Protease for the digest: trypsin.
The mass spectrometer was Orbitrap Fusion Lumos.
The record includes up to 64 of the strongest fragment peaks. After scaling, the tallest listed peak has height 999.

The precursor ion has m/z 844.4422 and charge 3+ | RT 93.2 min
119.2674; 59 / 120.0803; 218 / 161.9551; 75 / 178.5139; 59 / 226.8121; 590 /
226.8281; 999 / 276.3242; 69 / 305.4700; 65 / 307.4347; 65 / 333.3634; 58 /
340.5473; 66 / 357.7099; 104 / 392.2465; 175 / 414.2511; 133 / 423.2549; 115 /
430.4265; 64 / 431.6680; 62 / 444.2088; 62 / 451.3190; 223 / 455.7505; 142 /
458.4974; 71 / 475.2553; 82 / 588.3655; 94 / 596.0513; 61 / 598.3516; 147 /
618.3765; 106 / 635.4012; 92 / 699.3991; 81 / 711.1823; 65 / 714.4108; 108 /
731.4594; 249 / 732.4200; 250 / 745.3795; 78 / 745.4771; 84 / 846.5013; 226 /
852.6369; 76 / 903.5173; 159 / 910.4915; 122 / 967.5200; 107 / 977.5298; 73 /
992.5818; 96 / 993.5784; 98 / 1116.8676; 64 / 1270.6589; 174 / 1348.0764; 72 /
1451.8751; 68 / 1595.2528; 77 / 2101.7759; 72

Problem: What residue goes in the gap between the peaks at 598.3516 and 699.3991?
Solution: Taking the difference yields 101.0475, in agreement with threonine (T), residue mass 101.0477.

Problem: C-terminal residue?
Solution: K, lysine.

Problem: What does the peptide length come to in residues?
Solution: The peptide is 17 residues long.

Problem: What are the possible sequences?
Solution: (tmtpro)-SPVGSLFYDFFGPNTM(ox)K(tmtpro), 0.99

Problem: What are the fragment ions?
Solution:
451.3190	y1
598.3516	y2
699.3991	y3
910.4915	y5
455.7505	y5^2
967.5200	y6
392.2465	b1
588.3655	b3
732.4200	b5
992.5818	b7
1270.6589	b9
635.4012	y3-64
846.5013	y5-64
903.5173	y6-64
475.2553	y6-18^2
714.4108	b5-18
120.0803	F immonium
993.5784	b7 iso1

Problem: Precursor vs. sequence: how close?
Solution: By calculation the m/z is 844.4427, which means an error of -0.6 ppm.

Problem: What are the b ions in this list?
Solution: b1, b3, b5, b7 and b9.

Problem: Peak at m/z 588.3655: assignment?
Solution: It is b3 at m/z 588.3655: the first 3 residues (SPV), charge 1+.

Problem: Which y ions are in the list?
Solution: y1, y2, y3, y5 and y6.